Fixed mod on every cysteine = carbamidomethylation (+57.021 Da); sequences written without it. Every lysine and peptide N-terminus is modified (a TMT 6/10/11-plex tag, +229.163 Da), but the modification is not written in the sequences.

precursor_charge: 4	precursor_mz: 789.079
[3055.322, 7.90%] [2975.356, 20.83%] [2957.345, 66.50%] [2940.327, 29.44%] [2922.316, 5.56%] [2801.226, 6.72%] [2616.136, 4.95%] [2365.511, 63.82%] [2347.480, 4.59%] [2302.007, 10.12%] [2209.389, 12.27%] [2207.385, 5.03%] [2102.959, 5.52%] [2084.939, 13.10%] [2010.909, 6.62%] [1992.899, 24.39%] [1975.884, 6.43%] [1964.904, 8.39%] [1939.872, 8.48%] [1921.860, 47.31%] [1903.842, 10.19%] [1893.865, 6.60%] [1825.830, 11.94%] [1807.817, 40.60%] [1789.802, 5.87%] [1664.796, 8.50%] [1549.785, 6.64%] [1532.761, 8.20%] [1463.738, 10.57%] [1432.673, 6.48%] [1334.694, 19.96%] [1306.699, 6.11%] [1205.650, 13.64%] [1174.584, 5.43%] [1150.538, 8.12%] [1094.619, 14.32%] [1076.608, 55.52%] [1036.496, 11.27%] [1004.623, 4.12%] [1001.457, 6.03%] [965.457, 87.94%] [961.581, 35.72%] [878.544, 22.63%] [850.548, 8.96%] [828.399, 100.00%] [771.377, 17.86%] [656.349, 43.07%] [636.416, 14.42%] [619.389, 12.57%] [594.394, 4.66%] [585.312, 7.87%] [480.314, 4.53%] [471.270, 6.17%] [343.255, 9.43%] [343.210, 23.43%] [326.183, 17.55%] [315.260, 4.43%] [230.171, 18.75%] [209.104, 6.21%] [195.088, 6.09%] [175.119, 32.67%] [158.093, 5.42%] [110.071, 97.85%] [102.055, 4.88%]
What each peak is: y(1) (175.12); y(3) (343.21); y(4) (471.27); y(5) (585.31); y(6) (656.35); y(7) (771.38); y(8) (828.40); y(9) (965.46); y(10) (1036.50); y(11) (1150.54); b(1) (343.26); b(2) (480.31); b(3) (636.42); b(5) (878.54); b(7) (1174.58); b(9) (1432.67); y(1)-NH3 (158.09); y(3)-NH3 (326.18); b(3)-NH3 (619.39); b(6)-H3PO4 (961.58); b(7)-H3PO4 (1076.61); b(8)-H3PO4 (1205.65); b(9)-H3PO4 (1334.69); b(10)-H3PO4 (1463.74); a(1) (315.26); a(5) (850.55); HG internal (195.09); AH internal (209.10); immonium E (102.06); immonium H (110.07); whole tag (230.17)
Likeliest peptide: LHRIET[Phospho]DEEES[Phospho]CDNAHGDANQPAR, 99%
Mods: phosphorylation on T6 and phosphorylation on S11
Elemental formula: C117[13C]4H192N39[15N]O53P2S
Matched intensity: 59%
Bond coverage: 16 of 23
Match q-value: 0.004
Taxon: Homo sapiens
Stretches of unproven order: I4-E5, T6-D7, E10-D13, P22-A23

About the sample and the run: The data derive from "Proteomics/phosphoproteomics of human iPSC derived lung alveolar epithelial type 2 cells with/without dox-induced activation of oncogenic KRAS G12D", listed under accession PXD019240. The sample is from Homo sapiens. Recorded for this sample: strain: iPSC line with NKX2-1 GFP and SFTPC tdTomato reporters; material: iPSC-derived alveolar epithelial type 2 cells; genotype: doxycycline-inducible KRAS G12D in AAVS1; extract: phosphopeptide enrichment; tmt mix: doxycycline vs vehicle. Proteolysis: trypsin. Spectrometer: Q Exactive HF-X. These are deconvoluted peaks, so an ion of higher charge, the precursor included, can appear at its 1+ m/z.